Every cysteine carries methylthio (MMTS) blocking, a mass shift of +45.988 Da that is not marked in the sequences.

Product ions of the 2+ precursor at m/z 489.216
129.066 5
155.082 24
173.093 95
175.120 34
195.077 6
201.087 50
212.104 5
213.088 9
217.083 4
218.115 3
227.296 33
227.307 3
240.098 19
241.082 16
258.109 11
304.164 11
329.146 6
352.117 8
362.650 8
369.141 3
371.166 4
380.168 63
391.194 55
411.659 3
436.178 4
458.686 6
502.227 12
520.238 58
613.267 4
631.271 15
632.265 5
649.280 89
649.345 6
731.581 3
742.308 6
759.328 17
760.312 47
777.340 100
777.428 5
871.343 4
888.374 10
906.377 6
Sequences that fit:
#1 AEQEESER (prob. 0.90)
Modified residues: none; Calculated monoisotopic mass: 976.4098 Da; Bond coverage: 7 of 7; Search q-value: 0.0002; Stretches of unproven order: none
Fragment assignments:
- 777.34: y6
- 173.09: a2
- 649.28: y5
- 380.17: y6-H2O^2
- 520.24: y4
- 391.19: y3
- 201.09: b2
- 760.31: y6-NH3
- 175.12: y1
- 240.10: internal-EQ-H2O
- 759.33: y6-H2O
- 631.27: y5-H2O
- 502.23: y4-H2O
- 258.11: internal-EQ
- 304.16: y2
- 888.37: y7-H2O
- 329.15: b3
- 906.38: y7
- 217.08: internal-ES

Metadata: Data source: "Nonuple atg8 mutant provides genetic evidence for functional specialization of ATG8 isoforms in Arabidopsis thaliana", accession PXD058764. Taxon: Arabidopsis thaliana. Conditions of this sample: strain: Col-0; material: seedlings, 7-day-old; extract: streptavidin pull-down of biotinylated proteins, on-bead trypsin digest. The proteins had been digested by trypsin. The peptide ions were fragmented by HCD; the mass spectrometer was Orbitrap Exploris 480.